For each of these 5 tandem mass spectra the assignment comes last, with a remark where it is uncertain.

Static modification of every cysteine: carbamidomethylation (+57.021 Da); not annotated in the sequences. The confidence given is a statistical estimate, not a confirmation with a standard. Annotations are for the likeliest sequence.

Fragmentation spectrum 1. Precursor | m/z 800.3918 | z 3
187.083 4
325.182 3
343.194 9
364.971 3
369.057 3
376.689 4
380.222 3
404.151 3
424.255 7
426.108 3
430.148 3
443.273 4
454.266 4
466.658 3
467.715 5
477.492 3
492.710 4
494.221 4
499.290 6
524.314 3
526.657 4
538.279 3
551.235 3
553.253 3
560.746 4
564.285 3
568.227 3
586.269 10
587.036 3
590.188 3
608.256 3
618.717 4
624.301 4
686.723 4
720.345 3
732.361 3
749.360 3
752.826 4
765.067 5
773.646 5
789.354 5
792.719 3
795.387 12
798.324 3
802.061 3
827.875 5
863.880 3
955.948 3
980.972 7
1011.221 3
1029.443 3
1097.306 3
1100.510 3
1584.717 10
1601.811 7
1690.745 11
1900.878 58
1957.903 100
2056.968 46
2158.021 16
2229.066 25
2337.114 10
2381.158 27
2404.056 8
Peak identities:
  732.361 y5
  1100.510 y9
  586.269 y10^2
  752.826 y13^2
  1690.745 y15
  1900.878 y17
  1957.903 y18
  2056.968 y19
  2158.021 y20
  2229.066 y21
  343.194 b4
  499.290 b6
  325.182 b4-18
  424.255 b5-18
Candidate sequences:
- AVATVGPISVAM[+15.9949]DAGHSSFQFYK (fairly high)

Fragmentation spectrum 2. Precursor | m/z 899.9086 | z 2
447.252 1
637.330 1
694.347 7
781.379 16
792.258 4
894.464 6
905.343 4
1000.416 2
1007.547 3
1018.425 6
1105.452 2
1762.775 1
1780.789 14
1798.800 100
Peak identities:
  694.347 y6
  781.379 y7
  1018.425 b8
  1105.452 b9
  1000.416 b8-18
Candidate sequences:
- SCPNCRRSSM[+15.9949]KPGFV (low)

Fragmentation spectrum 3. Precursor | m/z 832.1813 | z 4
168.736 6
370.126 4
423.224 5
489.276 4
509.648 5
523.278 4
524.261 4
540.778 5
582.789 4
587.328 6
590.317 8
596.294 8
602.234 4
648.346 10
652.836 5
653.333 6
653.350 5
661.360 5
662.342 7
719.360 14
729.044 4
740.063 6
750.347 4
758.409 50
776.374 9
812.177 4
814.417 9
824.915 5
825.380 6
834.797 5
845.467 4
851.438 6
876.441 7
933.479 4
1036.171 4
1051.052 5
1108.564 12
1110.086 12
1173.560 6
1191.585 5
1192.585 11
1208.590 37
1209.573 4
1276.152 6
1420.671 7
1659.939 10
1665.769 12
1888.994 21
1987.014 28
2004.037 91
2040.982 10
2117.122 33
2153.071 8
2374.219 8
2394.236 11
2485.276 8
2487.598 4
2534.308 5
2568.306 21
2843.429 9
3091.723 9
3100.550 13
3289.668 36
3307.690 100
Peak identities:
  489.276 y4
  590.317 y5
  661.360 y6
  758.409 y7
  423.224 y8^2
  523.278 y10^2
  587.328 y11^2
  1659.939 y15
  1888.994 y17
  2004.037 y18
  2117.122 y19
  740.063 y20^3
  1108.564 b10
  719.360 b13^2
  776.374 b14^2
  2153.071 b19
  2394.236 b21
  2568.306 b23
  1987.014 y18-17
  2485.276 y23-18
  2843.429 y26-18
  1191.585 b11-18
  1192.585 b11-17
  596.294 b11-18^2
  652.836 b12-18^2
  653.333 b12-17^2
  1420.671 b13-17
  825.380 b15-17^2
  1276.152 b23-17^2
Candidate sequences:
- IITHPNFNGNTLDNDIM[+15.9949]LIKLSSPATLNSR (fairly high)

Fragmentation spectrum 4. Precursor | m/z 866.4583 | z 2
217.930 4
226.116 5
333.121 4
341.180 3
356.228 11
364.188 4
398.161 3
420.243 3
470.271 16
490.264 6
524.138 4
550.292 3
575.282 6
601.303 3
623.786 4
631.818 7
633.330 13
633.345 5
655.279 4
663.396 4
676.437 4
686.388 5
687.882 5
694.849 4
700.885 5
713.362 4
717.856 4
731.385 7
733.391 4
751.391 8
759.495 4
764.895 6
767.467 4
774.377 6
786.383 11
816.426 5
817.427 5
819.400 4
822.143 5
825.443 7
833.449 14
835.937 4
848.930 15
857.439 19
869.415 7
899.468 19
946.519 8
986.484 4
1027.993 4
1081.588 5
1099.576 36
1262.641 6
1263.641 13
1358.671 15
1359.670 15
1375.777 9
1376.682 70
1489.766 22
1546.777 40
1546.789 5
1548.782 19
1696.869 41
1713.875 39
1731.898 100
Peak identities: no ion series assigned
Candidate sequences: not identified

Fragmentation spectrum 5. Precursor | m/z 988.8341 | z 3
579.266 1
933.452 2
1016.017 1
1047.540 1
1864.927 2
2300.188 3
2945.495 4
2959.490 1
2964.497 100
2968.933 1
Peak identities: no ion series assigned
Candidate sequences: unknown

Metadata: Sample organism: Homo sapiens. The sample was digested using trypsin. Spectra from timsTOF Pro, fragmentation method CID.